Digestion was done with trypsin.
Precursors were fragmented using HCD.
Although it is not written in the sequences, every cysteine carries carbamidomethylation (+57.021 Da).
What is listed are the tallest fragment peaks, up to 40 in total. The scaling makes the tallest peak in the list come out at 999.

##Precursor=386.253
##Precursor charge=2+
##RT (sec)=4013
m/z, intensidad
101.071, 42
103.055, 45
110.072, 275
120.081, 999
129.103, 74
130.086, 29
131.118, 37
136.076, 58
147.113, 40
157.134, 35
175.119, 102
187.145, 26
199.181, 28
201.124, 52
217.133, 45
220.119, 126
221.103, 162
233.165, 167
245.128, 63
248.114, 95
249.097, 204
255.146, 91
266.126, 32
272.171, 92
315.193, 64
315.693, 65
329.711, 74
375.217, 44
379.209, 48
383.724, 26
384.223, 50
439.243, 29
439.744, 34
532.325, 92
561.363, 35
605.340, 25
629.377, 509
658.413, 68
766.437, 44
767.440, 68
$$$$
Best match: IPTLLSK [0.90]
PTMs: none
Molecular formula: C36H66N8O10
Monoisotopic mass: 770.4902 Da
Share of listed intensity explained: 8%
Bond coverage: 3 of 6
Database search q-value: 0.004
Neutral mass: 770.491 Da
Order not fixed by the main ion series: T3-S6
Peaks accounted for: 129.103 (y1-H2O); 130.086 (y1-NH3); 147.113 (y1); 329.711 (y6(2+)); 561.363 (y5); 658.413 (y6)